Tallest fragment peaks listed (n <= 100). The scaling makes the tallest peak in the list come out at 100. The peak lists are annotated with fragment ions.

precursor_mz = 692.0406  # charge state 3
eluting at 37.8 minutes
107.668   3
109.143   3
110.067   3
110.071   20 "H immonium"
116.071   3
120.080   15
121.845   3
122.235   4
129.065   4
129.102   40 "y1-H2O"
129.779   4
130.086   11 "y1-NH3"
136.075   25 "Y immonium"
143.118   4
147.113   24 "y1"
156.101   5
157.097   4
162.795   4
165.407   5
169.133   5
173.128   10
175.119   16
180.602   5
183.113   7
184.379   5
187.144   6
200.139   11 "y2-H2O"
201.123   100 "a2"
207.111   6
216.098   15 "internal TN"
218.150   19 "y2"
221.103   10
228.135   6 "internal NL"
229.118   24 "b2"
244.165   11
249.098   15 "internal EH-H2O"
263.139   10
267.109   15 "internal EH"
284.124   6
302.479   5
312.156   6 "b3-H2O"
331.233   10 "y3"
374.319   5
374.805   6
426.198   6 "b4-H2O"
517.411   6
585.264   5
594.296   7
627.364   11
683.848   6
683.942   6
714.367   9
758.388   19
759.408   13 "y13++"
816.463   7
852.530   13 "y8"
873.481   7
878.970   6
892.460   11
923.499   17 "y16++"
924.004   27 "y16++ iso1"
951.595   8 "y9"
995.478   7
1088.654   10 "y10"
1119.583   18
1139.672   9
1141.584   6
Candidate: DITNLYEHHVLHSLAIAK (fairly confident)
Modifications: none
Elemental formula: C94H148N26O27
Precursor mass error: -0.4 ppm
Intensity explained: 58%
Bonds covered: 8 of 17
Organism: Prevotella intermedia
Neutral mass: 2073.100 Da

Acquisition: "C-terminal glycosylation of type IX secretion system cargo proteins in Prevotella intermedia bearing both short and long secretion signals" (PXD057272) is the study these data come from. The sample under study is from Prevotella intermedia ATCC 25611 = DSM 20706. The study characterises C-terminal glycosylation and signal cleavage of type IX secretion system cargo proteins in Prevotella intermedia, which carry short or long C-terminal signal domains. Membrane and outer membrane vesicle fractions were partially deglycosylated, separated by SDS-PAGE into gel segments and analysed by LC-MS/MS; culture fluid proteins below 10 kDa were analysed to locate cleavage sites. The sample: strain: ATCC 25611; medium: brain-heart infusion and tryptic soy broth with hemin, vitamin K and cysteine; time: 24 h growth. The sample was digested using trypsin. Spectra from Orbitrap Fusion Lumos.